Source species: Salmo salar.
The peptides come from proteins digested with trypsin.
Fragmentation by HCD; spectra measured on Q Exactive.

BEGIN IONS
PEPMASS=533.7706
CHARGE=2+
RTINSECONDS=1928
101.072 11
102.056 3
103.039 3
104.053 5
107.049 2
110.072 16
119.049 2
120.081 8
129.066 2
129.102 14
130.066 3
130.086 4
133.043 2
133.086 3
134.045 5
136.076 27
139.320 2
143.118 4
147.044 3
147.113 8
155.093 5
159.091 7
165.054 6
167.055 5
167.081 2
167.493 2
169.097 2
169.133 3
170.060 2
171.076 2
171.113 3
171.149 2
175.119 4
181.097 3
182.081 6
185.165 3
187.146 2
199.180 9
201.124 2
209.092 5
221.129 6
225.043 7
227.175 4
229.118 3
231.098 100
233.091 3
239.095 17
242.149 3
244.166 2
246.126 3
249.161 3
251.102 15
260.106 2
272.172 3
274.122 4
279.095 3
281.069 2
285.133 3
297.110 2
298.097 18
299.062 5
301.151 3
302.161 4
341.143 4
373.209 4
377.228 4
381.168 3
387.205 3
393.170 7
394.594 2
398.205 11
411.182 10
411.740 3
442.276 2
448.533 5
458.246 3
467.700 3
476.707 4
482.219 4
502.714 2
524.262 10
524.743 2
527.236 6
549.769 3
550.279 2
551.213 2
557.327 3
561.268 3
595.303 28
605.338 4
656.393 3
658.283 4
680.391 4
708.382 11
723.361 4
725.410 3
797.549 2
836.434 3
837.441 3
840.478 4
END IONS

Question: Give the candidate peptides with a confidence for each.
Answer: HC[+57.0215]ILAIQPD
ID confidence: almost certain, 99%

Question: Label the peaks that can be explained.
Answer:
134.045	y1
231.098	y2
298.097	b2
411.182	b3
524.262	b4
595.303	b5
708.382	b6
836.434	b7
341.143	y3-H2O
393.170	b3-H2O
458.246	b8-H2O²⁺
680.391	a6
387.205	int. C[+57.0215]IL
101.072	imm. Q
110.072	imm. H
133.043	imm. C(cam)

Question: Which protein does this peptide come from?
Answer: Albumin 1 (alb1, P21848), residues 509 to 517 (not unique: other genes encoding it, 1).

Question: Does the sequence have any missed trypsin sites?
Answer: There are none.